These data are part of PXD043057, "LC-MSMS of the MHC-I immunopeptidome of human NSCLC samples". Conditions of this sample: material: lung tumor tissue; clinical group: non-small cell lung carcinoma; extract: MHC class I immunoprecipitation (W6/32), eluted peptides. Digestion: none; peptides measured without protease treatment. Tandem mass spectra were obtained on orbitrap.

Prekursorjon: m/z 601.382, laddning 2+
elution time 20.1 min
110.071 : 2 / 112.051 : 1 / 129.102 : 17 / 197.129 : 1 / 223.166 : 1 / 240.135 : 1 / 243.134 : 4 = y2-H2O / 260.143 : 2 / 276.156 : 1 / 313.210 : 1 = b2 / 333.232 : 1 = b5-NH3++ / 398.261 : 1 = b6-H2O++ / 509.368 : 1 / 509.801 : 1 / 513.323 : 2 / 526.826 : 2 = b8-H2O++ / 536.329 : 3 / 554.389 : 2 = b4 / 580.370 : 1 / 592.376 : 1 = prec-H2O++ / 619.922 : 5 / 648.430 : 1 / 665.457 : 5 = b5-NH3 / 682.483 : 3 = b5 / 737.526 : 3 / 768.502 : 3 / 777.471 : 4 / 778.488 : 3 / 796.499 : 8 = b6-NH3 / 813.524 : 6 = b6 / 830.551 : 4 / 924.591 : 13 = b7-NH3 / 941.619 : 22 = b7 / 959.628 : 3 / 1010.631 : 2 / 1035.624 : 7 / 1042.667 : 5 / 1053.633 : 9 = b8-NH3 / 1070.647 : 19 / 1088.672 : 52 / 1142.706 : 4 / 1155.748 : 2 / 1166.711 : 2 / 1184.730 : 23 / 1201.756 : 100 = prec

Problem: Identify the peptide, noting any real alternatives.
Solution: RRKLKMKEL (confidence 99%)

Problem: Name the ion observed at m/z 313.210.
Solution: The ion b2 accounts for m/z 313.210: the first 2 residues (RR), charge 1+.